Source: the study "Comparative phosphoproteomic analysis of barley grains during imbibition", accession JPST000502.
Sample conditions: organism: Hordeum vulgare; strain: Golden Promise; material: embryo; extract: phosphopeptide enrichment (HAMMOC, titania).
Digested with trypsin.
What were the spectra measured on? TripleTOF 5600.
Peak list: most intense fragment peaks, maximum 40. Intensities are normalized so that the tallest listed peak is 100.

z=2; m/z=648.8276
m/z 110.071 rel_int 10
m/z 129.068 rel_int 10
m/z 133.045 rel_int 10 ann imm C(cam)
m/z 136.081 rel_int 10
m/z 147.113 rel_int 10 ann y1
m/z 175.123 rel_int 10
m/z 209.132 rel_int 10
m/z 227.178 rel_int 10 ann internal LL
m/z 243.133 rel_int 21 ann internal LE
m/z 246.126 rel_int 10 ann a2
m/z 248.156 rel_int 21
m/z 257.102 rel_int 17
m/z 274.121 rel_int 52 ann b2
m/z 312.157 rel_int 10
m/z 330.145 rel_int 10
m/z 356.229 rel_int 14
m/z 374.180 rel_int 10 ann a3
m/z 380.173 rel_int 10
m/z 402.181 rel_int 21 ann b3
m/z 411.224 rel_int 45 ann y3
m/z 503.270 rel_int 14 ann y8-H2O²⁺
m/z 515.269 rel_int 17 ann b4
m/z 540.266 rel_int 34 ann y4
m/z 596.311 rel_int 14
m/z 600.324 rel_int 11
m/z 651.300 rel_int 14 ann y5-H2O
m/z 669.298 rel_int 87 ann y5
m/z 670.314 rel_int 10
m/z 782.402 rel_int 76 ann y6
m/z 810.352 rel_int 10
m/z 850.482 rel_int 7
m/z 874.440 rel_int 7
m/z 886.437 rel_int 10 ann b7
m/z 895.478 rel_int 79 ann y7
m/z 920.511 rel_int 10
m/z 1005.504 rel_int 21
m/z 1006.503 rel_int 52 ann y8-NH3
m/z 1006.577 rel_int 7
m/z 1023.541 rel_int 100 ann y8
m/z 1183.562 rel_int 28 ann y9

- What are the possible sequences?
  LC(+57.02)QLLEEYTK - confident, 99%

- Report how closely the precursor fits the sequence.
  The deviation from the calculated m/z of 648.8288 is -1.9 ppm.

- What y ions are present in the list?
  y1, y3, y4, y5, y6, y7, y8 and y9.

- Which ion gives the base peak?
  The peak at m/z 1023.541 is the ion y8, which here means the last 8 residues (QLLEEYTK), charge 1+.

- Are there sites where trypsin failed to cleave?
  Zero.